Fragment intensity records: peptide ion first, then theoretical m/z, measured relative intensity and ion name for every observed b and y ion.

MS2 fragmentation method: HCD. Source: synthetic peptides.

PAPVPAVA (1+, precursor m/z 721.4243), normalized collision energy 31
MZ = 357.213 | rel = 999 | id = y4
MZ = 365.218 | rel = 769 | id = b4
MZ = 169.097 | rel = 490 | id = b2
MZ = 266.150 | rel = 470 | id = b3
MZ = 553.334 | rel = 180 | id = y6
MZ = 632.377 | rel = 150 | id = b7
MZ = 189.123 | rel = 70 | id = y2

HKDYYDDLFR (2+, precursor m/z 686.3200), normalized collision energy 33
MZ = 1106.479 | rel = 999 | id = y8
MZ = 991.452 | rel = 380 | id = y7
MZ = 266.161 | rel = 330 | id = b2
MZ = 435.271 | rel = 320 | id = y3
MZ = 1234.574 | rel = 290 | id = y9
MZ = 617.791 | rel = 250 | id = y9++
MZ = 550.298 | rel = 240 | id = y4
MZ = 175.119 | rel = 150 | id = y1
MZ = 828.389 | rel = 150 | id = y6
MZ = 665.325 | rel = 90 | id = y5
MZ = 381.188 | rel = 80 | id = b3
MZ = 937.369 | rel = 50 | id = b7
MZ = 544.251 | rel = 40 | id = b4
MZ = 822.342 | rel = 40 | id = b6
MZ = 322.187 | rel = 30 | id = y2
MZ = 707.315 | rel = 20 | id = b5
MZ = 1050.453 | rel = 20 | id = b8
MZ = 1197.521 | rel = 10 | id = b9

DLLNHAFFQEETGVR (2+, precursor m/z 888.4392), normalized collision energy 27
MZ = 1112.537 | rel = 999 | id = y9
MZ = 1183.574 | rel = 999 | id = y10
MZ = 660.820 | rel = 856 | id = y11++
MZ = 717.842 | rel = 856 | id = y12++
MZ = 664.341 | rel = 714 | id = b6
MZ = 593.304 | rel = 571 | id = b5
MZ = 965.469 | rel = 571 | id = y8
MZ = 774.384 | rel = 428 | id = y13++
MZ = 830.926 | rel = 428 | id = y14++
MZ = 229.118 | rel = 285 | id = b2
MZ = 432.257 | rel = 285 | id = y4
MZ = 811.410 | rel = 285 | id = b7
MZ = 818.400 | rel = 285 | id = y7
MZ = 1320.633 | rel = 285 | id = y11
MZ = 175.119 | rel = 143 | id = y1
MZ = 342.202 | rel = 143 | id = b3
MZ = 561.299 | rel = 143 | id = y5
MZ = 690.342 | rel = 143 | id = y6
MZ = 1434.676 | rel = 143 | id = y12

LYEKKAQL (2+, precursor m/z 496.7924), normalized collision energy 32
MZ = 440.250 | rel = 999 | id = y7++
MZ = 716.430 | rel = 769 | id = y6
MZ = 879.493 | rel = 390 | id = y7
MZ = 587.388 | rel = 320 | id = y5
MZ = 277.155 | rel = 310 | id = b2
MZ = 459.293 | rel = 260 | id = y4
MZ = 358.719 | rel = 80 | id = y6++
MZ = 132.102 | rel = 60 | id = y1
MZ = 431.245 | rel = 60 | id = b7++
MZ = 861.483 | rel = 60 | id = b7

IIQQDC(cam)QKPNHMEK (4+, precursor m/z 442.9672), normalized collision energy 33
MZ = 755.350 | rel = 999 | id = y6
MZ = 643.784 | rel = 380 | id = y10++
MZ = 147.113 | rel = 360 | id = y1
MZ = 378.179 | rel = 300 | id = y6++
MZ = 407.196 | rel = 260 | id = y3
MZ = 586.271 | rel = 260 | id = y9++
MZ = 276.155 | rel = 230 | id = y2
MZ = 227.175 | rel = 210 | id = b2
MZ = 544.255 | rel = 170 | id = y4
MZ = 707.814 | rel = 150 | id = y11++
MZ = 883.445 | rel = 130 | id = y7
MZ = 442.226 | rel = 110 | id = y7++
MZ = 658.298 | rel = 110 | id = y5
MZ = 429.525 | rel = 60 | id = y10+++
MZ = 771.843 | rel = 60 | id = y12++
MZ = 272.631 | rel = 50 | id = y4++
MZ = 355.234 | rel = 30 | id = b3
MZ = 391.183 | rel = 30 | id = y9+++
MZ = 758.350 | rel = 30 | id = b6
MZ = 1171.535 | rel = 30 | id = y9
MZ = 329.652 | rel = 20 | id = y5++

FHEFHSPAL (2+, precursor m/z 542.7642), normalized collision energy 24
MZ = 477.217 | rel = 999 | id = b8++
MZ = 300.192 | rel = 729 | id = y3
MZ = 285.135 | rel = 599 | id = b2
MZ = 800.394 | rel = 529 | id = y7
MZ = 469.230 | rel = 509 | id = y8++
MZ = 785.337 | rel = 500 | id = b6
MZ = 387.224 | rel = 230 | id = y4
MZ = 698.305 | rel = 200 | id = b5
MZ = 414.177 | rel = 180 | id = b3
MZ = 441.698 | rel = 130 | id = b7++
MZ = 671.351 | rel = 110 | id = y6
MZ = 953.426 | rel = 110 | id = b8
MZ = 132.102 | rel = 100 | id = y1
MZ = 393.172 | rel = 80 | id = b6++
MZ = 524.283 | rel = 70 | id = y5
MZ = 561.246 | rel = 60 | id = b4
MZ = 203.139 | rel = 50 | id = y2
MZ = 937.453 | rel = 30 | id = y8

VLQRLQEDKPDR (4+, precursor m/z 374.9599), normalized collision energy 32
MZ = 387.199 | rel = 999 | id = y3
MZ = 175.119 | rel = 599 | id = y1
MZ = 515.294 | rel = 230 | id = y4
MZ = 642.836 | rel = 150 | id = y10++
MZ = 466.588 | rel = 120 | id = y11+++
MZ = 428.893 | rel = 110 | id = y10+++
MZ = 194.103 | rel = 90 | id = y3++
MZ = 290.146 | rel = 90 | id = y2
MZ = 630.321 | rel = 90 | id = y5
MZ = 578.807 | rel = 70 | id = y9++
MZ = 258.150 | rel = 50 | id = y4++
MZ = 315.664 | rel = 50 | id = y5++
MZ = 759.363 | rel = 50 | id = y6
MZ = 213.160 | rel = 30 | id = b2
MZ = 500.757 | rel = 20 | id = y8++
MZ = 386.207 | rel = 10 | id = y9+++

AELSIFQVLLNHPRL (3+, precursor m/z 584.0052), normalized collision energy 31
MZ = 618.864 | rel = 999 | id = y10++
MZ = 201.087 | rel = 879 | id = b2
MZ = 718.922 | rel = 689 | id = y12++
MZ = 775.464 | rel = 549 | id = y13++
MZ = 675.406 | rel = 450 | id = y11++
MZ = 385.256 | rel = 440 | id = y3
MZ = 862.526 | rel = 430 | id = y7
MZ = 749.442 | rel = 410 | id = y6
MZ = 961.594 | rel = 360 | id = y8
MZ = 132.102 | rel = 310 | id = y1
MZ = 636.358 | rel = 240 | id = y5
MZ = 522.315 | rel = 210 | id = y4
MZ = 545.330 | rel = 200 | id = y9++
MZ = 314.171 | rel = 170 | id = b3
MZ = 1089.653 | rel = 150 | id = y9
MZ = 401.203 | rel = 120 | id = b4
MZ = 1236.721 | rel = 100 | id = y10
MZ = 481.301 | rel = 70 | id = y8++

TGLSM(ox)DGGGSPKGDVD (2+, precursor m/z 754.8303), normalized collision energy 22
MZ = 688.312 | rel = 999 | id = b15++
MZ = 619.254 | rel = 428 | id = y13++
MZ = 630.309 | rel = 428 | id = y6
MZ = 638.777 | rel = 428 | id = b14++
MZ = 675.796 | rel = 285 | id = y14++
MZ = 1003.433 | rel = 285 | id = y11
MZ = 621.255 | rel = 214 | id = b6
MZ = 888.406 | rel = 214 | id = y10
MZ = 233.113 | rel = 143 | id = y2
MZ = 272.160 | rel = 143 | id = b3
MZ = 506.228 | rel = 143 | id = b5
MZ = 774.363 | rel = 143 | id = y8
MZ = 831.384 | rel = 143 | id = y9
MZ = 879.351 | rel = 143 | id = b10
MZ = 1150.468 | rel = 143 | id = y12
MZ = 1237.500 | rel = 143 | id = y13
MZ = 359.193 | rel = 71 | id = b4
MZ = 704.306 | rel = 71 | id = y15++
MZ = 717.341 | rel = 71 | id = y7

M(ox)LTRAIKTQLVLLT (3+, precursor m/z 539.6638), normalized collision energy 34
MZ = 120.066 | rel = 999 | id = y1
MZ = 702.397 | rel = 769 | id = b6
MZ = 586.845 | rel = 350 | id = b10++
MZ = 233.150 | rel = 200 | id = y2
MZ = 636.379 | rel = 200 | id = b11++
MZ = 530.303 | rel = 180 | id = b9++
MZ = 830.492 | rel = 170 | id = b7
MZ = 678.932 | rel = 160 | id = y12++
MZ = 692.921 | rel = 120 | id = b12++
MZ = 589.313 | rel = 100 | id = b5
MZ = 261.127 | rel = 90 | id = b2
MZ = 466.273 | rel = 60 | id = b8++
MZ = 931.539 | rel = 60 | id = b8
MZ = 518.276 | rel = 50 | id = b4
MZ = 1059.598 | rel = 40 | id = b9
MZ = 1172.682 | rel = 40 | id = b10
MZ = 295.160 | rel = 30 | id = b5++
MZ = 362.174 | rel = 30 | id = b3
MZ = 415.749 | rel = 30 | id = b7++
MZ = 686.445 | rel = 30 | id = y6
MZ = 735.474 | rel = 30 | id = y13++